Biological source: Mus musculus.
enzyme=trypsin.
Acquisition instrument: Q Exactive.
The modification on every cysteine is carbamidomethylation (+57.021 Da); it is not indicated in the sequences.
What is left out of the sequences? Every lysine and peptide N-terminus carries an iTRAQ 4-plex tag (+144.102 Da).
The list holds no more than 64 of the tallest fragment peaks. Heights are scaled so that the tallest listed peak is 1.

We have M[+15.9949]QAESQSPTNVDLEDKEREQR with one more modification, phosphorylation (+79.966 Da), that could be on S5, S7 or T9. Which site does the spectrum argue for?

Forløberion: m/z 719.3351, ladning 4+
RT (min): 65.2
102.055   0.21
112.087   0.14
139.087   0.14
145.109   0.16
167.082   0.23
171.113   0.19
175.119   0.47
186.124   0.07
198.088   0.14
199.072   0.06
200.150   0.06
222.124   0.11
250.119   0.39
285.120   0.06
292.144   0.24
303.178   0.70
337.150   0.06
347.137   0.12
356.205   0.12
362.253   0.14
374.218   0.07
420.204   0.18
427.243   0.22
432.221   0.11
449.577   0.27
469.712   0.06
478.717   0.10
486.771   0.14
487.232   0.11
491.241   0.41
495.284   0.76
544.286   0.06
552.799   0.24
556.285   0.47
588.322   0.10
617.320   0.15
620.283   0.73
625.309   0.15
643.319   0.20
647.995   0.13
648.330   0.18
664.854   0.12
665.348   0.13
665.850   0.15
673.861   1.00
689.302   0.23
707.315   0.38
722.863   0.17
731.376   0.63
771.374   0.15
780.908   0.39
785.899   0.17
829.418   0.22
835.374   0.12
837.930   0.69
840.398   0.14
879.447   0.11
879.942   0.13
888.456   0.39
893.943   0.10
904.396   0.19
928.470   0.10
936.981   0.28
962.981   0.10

S7 fits b5 at 707.315 and b6 at 835.374; the alternative, S5, fails to. The observation of y13++ at 888.456 and y14++ at 936.981 is consistent with S7 and inconsistent with T9. Site = S7; peptide = M[+15.9949]QAESQS[+79.9663]PTNVDLEDKEREQR.

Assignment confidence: high
Explained peaks:
| m/z | ion |
|---|---|
| 175.119 | y1 |
| 303.178 | y2 |
| 432.221 | y3 |
| 588.322 | y4 |
| 495.284 | y6++ |
| 552.799 | y7++ |
| 617.320 | y8++ |
| 673.861 | y9++ |
| 449.577 | y9+++ |
| 731.376 | y10++ |
| 780.908 | y11++ |
| 837.930 | y12++ |
| 888.456 | y13++ |
| 936.981 | y14++ |
| 292.144 | b1 |
| 420.204 | b2 |
| 491.241 | b3 |
| 620.283 | b4 |
| 707.315 | b5 |
| 835.374 | b6 |
| 486.771 | y6-NH3++ |
| 544.286 | y7-NH3++ |
| 664.854 | y9-H2O++ |
| 665.348 | y9-NH3++ |
| 722.863 | y10-NH3++ |
| 829.418 | y12-NH3++ |
| 879.447 | y13-H2O++ |
| 879.942 | y13-NH3++ |
| 928.470 | y14-NH3++ |
| 356.205 | b2-CH4SO |
| 427.243 | b3-CH4SO |
| 556.285 | b4-CH4SO |
| 643.319 | b5-CH4SO |
| 689.302 | b5-H2O |
| 771.374 | b6-CH4SO |
| 904.396 | b7-H3PO4 |
| 102.055 | imm(E) |
| 112.087 | imm(R-NH3) |
| 145.109 | cleaved tag |
| 665.850 | y9-NH3++ M+1 |